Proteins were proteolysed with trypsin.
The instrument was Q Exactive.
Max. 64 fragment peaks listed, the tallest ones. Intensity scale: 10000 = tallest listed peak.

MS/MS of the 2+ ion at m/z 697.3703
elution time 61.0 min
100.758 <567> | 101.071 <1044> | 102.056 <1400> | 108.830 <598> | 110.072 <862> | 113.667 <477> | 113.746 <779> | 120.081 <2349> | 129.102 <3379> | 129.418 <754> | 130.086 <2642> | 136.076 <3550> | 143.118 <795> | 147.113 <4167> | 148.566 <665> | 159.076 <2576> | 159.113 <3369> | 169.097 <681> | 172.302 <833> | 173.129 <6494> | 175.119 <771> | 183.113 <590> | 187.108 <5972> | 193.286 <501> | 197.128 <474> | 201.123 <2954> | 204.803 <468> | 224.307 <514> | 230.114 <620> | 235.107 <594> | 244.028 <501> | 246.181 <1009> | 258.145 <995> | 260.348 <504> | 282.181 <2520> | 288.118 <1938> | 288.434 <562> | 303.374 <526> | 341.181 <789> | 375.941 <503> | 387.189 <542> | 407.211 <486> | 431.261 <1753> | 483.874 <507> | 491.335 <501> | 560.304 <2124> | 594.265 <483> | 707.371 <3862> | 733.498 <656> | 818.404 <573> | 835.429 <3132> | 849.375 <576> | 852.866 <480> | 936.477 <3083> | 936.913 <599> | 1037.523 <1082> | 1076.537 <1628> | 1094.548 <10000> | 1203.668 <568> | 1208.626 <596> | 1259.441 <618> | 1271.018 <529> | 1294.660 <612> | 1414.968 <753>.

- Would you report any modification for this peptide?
  No, nothing to report.

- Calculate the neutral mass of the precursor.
  The m/z less the proton mass (1.00728), all multiplied by 2, is 1392.726 Da.

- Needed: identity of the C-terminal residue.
  Lysine, written K.

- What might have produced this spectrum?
  VSIGTTQFENAVK
Match probability: 99%

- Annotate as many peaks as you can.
  147.11 (y1); 246.18 (y2); 431.26 (y4); 560.30 (y5); 707.37 (y6); 835.43 (y7); 936.48 (y8); 1037.52 (y9); 1094.55 (y10); 1294.66 (y12); 187.11 (b2); 129.10 (y1-H2O); 130.09 (y1-NH3); 818.40 (y7-NH3); 1076.54 (y10-H2O); 169.10 (b2-H2O); 282.18 (b3-H2O); 159.11 (a2); 159.08 (GT internal); 173.13 (SI-CO internal); 183.11 (SI-H2O internal); 201.12 (SI internal); 230.11 (TQ internal); 258.15 (SIG internal); 101.07 (imm. Q); 102.06 (imm. E); 120.08 (imm. F)

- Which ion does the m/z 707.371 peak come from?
  The ion at m/z 707.371 is y6, corresponding to the last 6 residues (FENAVK), charge 1+.

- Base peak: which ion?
  m/z 1094.548 is due to y10, that is, the last 10 residues (GTTQFENAVK), charge 1+.

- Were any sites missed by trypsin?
  There are none.